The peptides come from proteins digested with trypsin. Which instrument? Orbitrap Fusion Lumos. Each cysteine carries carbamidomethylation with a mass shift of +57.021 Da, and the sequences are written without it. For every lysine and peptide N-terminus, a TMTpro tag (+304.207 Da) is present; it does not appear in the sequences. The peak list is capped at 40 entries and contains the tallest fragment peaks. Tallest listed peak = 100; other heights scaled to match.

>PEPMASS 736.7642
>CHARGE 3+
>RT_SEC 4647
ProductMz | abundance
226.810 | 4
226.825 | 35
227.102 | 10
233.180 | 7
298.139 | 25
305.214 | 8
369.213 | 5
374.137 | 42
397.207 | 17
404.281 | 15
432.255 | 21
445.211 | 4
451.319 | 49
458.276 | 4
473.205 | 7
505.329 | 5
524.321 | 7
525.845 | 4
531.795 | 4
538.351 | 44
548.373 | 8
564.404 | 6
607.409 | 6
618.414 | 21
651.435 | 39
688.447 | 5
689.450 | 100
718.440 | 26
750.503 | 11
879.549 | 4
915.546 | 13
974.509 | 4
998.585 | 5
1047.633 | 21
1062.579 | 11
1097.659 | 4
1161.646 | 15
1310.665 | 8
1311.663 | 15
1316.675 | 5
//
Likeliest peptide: VTLAPEM[+15.9949]VPAEVISK (0.99)
Modifications: oxidation on M7
Chemical formula: C87[13C]14H172N18[15N]4O29S
Monoisotopic mass: 2207.2732 Da
Precursor error: -1.1 ppm
Intensity explained: 73%
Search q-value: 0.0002
Assigned peaks:
451.319	y1
538.351	y2
651.435	y3
750.503	y4
879.549	y5
1047.633	y7
524.321	y7²⁺
404.281	b1
505.329	b2
618.414	b3
689.450	b4
915.546	b6
1062.579	b7
1161.646	b8
998.585	b7-CH4SO
227.102	internal PE
298.139	internal APE
374.137	internal PEM[+15.9949]
397.207	internal VPAE
473.205	internal PEM[+15.9949]V
305.214	intact tag